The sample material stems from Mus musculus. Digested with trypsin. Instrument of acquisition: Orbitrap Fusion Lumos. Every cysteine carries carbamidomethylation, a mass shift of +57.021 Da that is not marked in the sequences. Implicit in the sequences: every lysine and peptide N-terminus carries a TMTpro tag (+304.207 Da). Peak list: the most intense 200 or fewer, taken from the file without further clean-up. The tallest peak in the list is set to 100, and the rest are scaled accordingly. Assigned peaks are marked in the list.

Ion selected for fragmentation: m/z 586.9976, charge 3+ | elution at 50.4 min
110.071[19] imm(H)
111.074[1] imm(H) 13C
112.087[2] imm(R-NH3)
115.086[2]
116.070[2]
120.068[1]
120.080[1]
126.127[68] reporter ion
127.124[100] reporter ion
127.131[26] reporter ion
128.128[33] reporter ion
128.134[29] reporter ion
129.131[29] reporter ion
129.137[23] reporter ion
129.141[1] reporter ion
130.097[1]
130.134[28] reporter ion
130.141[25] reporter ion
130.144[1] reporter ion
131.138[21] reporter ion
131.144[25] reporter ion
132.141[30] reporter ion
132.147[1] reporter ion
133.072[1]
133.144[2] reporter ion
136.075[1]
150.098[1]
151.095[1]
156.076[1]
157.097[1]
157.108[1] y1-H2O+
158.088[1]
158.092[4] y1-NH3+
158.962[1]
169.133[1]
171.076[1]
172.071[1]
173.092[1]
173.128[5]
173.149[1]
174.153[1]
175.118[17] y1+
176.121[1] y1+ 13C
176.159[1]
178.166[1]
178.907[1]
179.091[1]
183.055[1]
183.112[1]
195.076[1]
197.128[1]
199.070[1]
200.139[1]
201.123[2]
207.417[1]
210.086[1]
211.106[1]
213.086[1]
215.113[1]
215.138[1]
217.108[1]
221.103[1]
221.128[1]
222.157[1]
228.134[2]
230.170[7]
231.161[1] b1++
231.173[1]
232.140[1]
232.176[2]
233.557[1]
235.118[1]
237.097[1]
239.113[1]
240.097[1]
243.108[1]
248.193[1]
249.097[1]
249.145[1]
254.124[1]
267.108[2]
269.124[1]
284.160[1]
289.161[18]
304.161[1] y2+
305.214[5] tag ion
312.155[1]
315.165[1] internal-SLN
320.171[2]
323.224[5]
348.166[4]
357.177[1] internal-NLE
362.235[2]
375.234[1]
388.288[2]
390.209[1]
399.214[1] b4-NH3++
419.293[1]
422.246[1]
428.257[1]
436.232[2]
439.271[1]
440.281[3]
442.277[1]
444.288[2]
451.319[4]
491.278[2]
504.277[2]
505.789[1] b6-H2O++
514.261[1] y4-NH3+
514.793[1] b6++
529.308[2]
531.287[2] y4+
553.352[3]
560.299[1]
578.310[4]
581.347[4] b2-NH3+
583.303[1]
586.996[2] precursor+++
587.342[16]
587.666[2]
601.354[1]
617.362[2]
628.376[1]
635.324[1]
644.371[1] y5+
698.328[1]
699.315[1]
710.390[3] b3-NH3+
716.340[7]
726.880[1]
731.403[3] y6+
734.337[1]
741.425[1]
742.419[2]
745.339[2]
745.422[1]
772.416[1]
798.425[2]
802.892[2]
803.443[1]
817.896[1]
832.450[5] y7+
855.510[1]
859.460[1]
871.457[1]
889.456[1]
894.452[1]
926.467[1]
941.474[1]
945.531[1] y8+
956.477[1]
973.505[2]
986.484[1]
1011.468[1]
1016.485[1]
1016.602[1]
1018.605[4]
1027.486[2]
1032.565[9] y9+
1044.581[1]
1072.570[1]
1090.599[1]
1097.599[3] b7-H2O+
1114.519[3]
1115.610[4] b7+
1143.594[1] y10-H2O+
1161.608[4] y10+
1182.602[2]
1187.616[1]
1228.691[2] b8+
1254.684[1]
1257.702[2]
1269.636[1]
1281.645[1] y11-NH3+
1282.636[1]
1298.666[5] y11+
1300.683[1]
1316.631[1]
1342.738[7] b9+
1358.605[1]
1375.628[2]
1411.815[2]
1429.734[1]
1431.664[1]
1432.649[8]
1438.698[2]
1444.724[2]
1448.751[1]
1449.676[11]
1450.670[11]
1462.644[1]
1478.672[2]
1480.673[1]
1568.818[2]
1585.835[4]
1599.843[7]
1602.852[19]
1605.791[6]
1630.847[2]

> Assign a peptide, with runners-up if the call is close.
- RHESLTSLNLER [very strong]

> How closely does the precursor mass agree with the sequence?
Theoretical m/z = 586.9976, thus error = 0.0 ppm.

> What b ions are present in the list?
b1, b6, b7, b8 and b9.

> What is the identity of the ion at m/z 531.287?
m/z 531.287: y4+, the last 4 residues (NLER), charge 1+.

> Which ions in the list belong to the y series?
y1, y2, y4, y5, y6, y7, y8, y9, y10 and y11.